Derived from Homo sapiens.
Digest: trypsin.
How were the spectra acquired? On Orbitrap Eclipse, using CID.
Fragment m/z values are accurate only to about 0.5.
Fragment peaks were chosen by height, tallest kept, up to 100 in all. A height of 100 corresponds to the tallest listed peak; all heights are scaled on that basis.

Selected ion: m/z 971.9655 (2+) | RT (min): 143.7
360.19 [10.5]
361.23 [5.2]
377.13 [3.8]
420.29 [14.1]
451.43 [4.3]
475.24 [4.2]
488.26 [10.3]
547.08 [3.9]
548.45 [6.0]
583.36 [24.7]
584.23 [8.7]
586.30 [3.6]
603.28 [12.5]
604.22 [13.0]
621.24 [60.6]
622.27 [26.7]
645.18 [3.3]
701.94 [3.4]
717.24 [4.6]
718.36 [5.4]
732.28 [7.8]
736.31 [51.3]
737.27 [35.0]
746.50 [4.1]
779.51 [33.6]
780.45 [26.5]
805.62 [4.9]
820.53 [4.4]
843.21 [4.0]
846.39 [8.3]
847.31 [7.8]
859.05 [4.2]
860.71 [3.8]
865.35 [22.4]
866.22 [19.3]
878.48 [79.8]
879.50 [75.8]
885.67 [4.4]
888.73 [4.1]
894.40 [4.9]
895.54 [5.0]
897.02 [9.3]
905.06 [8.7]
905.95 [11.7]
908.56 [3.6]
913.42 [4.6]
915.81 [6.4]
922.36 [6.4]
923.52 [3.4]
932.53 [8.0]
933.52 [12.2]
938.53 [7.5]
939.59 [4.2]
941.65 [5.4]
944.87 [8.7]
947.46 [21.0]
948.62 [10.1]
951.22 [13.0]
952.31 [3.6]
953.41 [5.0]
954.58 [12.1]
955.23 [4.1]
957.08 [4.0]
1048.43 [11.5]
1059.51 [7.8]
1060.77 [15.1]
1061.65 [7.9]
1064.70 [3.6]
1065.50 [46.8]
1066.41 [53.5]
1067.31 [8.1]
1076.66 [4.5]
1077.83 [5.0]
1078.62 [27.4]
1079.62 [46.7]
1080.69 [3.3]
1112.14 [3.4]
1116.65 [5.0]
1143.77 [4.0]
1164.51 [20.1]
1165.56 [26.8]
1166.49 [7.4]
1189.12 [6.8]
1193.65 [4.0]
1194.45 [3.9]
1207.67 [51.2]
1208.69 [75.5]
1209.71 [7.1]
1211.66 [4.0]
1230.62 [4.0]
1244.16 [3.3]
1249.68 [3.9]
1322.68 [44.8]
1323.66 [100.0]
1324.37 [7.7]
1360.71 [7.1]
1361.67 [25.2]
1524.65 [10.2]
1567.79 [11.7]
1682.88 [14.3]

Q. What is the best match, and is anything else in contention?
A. [+304.2071]-DYPVVSIEDPFDQD
Confidence: 99%
Close rivals: n/a

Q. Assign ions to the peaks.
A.
  377.13 y3
  621.24 y5
  736.31 y6
  865.35 y7
  1065.50 y9
  1164.51 y10
  1360.71 y12
  420.29 b1
  583.36 b2
  779.51 b4
  878.48 b5
  1078.62 b7
  1207.67 b8
  1322.68 b9
  360.19 y3-NH3
  603.28 y5-H2O
  604.22 y5-NH3
  718.36 y6-H2O
  1048.43 y9-NH3
  947.46 b6-H2O
  584.23 b2 13C
  622.27 y5 13C
  948.62 b6-H2O 13C

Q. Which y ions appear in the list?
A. y3, y5, y6, y7, y9, y10 and y12.

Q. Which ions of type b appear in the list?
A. b1, b2, b4, b5, b7, b8 and b9.

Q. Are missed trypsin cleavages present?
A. Count: 0.

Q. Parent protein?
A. Gamma-enolase (ENO2, P09104), residues 286 to 299; it is shared, with other genes numbering 1.